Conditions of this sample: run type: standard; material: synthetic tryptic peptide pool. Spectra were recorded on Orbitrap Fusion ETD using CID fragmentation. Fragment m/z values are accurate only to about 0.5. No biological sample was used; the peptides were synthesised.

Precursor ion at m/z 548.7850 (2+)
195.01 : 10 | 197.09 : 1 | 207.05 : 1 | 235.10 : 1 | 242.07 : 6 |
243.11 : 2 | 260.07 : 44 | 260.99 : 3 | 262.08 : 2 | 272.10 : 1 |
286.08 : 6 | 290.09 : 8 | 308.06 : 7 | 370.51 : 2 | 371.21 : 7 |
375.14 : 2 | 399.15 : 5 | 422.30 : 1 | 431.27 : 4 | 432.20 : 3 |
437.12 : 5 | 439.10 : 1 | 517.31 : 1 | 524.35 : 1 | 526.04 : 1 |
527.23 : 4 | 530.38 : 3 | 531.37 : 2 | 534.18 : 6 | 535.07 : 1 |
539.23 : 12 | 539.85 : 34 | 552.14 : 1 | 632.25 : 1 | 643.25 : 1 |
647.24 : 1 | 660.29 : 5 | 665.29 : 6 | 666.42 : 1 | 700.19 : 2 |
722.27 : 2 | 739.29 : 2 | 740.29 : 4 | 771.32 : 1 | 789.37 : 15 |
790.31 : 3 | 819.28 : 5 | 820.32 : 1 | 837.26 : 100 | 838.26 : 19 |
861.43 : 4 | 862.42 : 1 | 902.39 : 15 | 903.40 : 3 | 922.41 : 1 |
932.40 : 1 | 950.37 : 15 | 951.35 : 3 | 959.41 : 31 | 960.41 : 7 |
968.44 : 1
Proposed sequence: HGIEDIGDIK - firm
Precursor mass error: -0.5 ppm
Explained intensity: 81%
Bonds covered: 8 of 9
Order not fixed by the main ion series: D5-I6
Marked peaks:
195.01 : 10 = b2 | 197.09 : 1 = unassigned | 207.05 : 1 = unassigned | 235.10 : 1 = unassigned | 242.07 : 6 = y2-H2O |
243.11 : 2 = unassigned | 260.07 : 44 = y2 | 260.99 : 3 = unassigned | 262.08 : 2 = unassigned | 272.10 : 1 = unassigned |
286.08 : 6 = unassigned | 290.09 : 8 = b3-H2O | 308.06 : 7 = b3 | 370.51 : 2 = unassigned | 371.21 : 7 = unassigned |
375.14 : 2 = unassigned | 399.15 : 5 = unassigned | 422.30 : 1 = unassigned | 431.27 : 4 = unassigned | 432.20 : 3 = y4 |
437.12 : 5 = b4 | 439.10 : 1 = unassigned | 517.31 : 1 = unassigned | 524.35 : 1 = unassigned | 526.04 : 1 = unassigned |
527.23 : 4 = y5-H2O | 530.38 : 3 = unassigned | 531.37 : 2 = unassigned | 534.18 : 6 = b5-H2O | 535.07 : 1 = b5-H2O 13C |
539.23 : 12 = unassigned | 539.85 : 34 = precursor-H2O 2+ | 552.14 : 1 = unassigned | 632.25 : 1 = unassigned | 643.25 : 1 = unassigned |
647.24 : 1 = unassigned | 660.29 : 5 = y6 | 665.29 : 6 = b6 | 666.42 : 1 = b6 13C | 700.19 : 2 = unassigned |
722.27 : 2 = b7 | 739.29 : 2 = unassigned | 740.29 : 4 = unassigned | 771.32 : 1 = unassigned | 789.37 : 15 = y7 |
790.31 : 3 = y7 13C | 819.28 : 5 = b8-H2O | 820.32 : 1 = b8-H2O 13C | 837.26 : 100 = b8 | 838.26 : 19 = b8 13C |
861.43 : 4 = unassigned | 862.42 : 1 = unassigned | 902.39 : 15 = y8 | 903.40 : 3 = y8 13C | 922.41 : 1 = unassigned |
932.40 : 1 = unassigned | 950.37 : 15 = b9 | 951.35 : 3 = b9 13C | 959.41 : 31 = y9 | 960.41 : 7 = y9 13C |
968.44 : 1 = unassigned